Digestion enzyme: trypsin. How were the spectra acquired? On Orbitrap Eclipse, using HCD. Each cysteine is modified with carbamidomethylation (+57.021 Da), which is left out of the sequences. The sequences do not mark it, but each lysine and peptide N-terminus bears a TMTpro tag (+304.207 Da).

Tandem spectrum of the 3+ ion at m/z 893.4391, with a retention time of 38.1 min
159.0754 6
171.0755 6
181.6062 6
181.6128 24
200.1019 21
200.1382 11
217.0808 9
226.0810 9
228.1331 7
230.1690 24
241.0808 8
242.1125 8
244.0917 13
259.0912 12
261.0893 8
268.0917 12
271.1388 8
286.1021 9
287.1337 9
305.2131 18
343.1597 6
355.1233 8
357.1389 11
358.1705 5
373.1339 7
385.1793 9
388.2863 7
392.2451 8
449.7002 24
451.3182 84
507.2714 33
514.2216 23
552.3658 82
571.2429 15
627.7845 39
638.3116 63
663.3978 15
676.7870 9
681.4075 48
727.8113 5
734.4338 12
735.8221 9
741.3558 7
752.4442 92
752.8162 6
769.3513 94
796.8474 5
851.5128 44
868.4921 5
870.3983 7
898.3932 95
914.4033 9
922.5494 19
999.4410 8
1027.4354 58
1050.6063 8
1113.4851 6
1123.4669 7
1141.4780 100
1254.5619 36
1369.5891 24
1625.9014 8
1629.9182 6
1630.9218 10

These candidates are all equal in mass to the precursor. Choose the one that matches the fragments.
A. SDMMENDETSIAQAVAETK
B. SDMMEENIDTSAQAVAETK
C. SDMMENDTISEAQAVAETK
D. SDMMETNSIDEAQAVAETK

Which one? B, SDMMEENIDTSAQAVAETK.

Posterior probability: 0.99
Fragment matches: 1141.4780 b7; 898.3932 b5; 769.3513 b4; 752.4442 y4; 451.3182 y1; 552.3658 y2; 638.3116 b3; 1027.4354 b6; 681.4075 y3; 851.5128 y5; 1254.5619 b8; 507.2714 b2; 1369.5891 b9; 200.1019 AQ internal; 922.5494 y6; 305.2131 intact tag; 663.3978 y3-H2O; 244.0917 EN internal; 259.0912 EE internal; 734.4338 y4-H2O; 200.1382 NI-CO internal; 217.0808 DT internal; 226.0810 EN-H2O internal; 287.1337 SAQ internal; 392.2451 b1; 999.4410 a6; 355.1233 EEN-H2O internal; 1050.6063 y7; 261.0893 ME internal; 271.1388 AQA internal; 241.0808 EE-H2O internal; 741.3558 a4; 228.1331 NI internal; 373.1339 EEN internal; 1123.4669 b7-H2O; 870.3983 a5; 1113.4851 a7; 159.0754 SA internal; 343.1597 NID internal; 358.1705 SAQA internal